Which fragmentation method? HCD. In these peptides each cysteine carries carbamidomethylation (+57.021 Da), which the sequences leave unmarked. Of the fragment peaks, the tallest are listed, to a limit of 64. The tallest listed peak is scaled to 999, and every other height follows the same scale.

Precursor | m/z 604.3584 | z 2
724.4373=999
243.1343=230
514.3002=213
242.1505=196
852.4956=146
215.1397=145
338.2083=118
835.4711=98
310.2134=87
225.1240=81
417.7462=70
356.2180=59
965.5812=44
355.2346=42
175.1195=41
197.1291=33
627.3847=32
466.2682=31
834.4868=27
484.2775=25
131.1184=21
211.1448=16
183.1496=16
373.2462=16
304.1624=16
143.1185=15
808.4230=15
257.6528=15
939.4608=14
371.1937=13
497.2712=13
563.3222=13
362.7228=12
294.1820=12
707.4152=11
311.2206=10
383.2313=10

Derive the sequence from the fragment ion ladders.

Neutral mass 1206.702 Da (precursor m/z 604.3584, 2+).

Here is the y series, read from the C-terminus and starting from water plus a proton (19.018):
y1 175.1195: +156.1017 = R
y2 304.1624: +129.0429 = E
y4 514.3002: +210.1378 = a gap that fits L/I + P (order open)
y5 627.3847: +113.0845 = L/I
y6 724.4373: +97.0526 = P
y7 852.4956: +128.0583 = Q
y8 965.5812: +113.0856 = L/I
End of the y ladder to MH+: 242.13 = a gap that fits E + L/I, or K + N (order open)

The b ions, taken from the N-terminus, build up from a proton (1.007):
b2 243.1343: +242.1270 = a gap that fits E + L/I, or K + N (order open)
b3 356.2180: +113.0837 = L/I
b4 484.2775: +128.0595 = Q

The steps fix <242.1270>LQPL<210.1378>ER, where a mass stands for residues that they leave open. L is written for L/I.

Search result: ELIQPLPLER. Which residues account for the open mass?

The gap of 242.1270 is EL, calculated 242.127.
The gap of 210.1378 is PL, calculated 210.137.
The whole peptide comes to 1206.697 Da, against 1206.702 measured.

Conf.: firm
Peak identities:
| m/z | ion |
|---|---|
| 175.1195 | y1 |
| 183.1496 | int(PL-CO) |
| 211.1448 | int(PL) |
| 215.1397 | a2 |
| 225.1240 | b2-H2O |
| 242.1505 | int(IQ) |
| 243.1343 | b2 |
| 304.1624 | y2 |
| 338.2083 | b3-H2O |
| 355.2346 | int(LIQ) |
| 356.2180 | b3 |
| 362.7228 | y6++ |
| 417.7462 | y7-H2O++ |
| 466.2682 | b4-H2O |
| 484.2775 | b4 |
| 497.2712 | y4-NH3 |
| 514.3002 | y4 |
| 563.3222 | b5-H2O |
| 627.3847 | y5 |
| 707.4152 | y6-NH3 |
| 724.4373 | y6 |
| 834.4868 | y7-H2O |
| 835.4711 | y7-NH3 |
| 852.4956 | y7 |
| 965.5812 | y8 |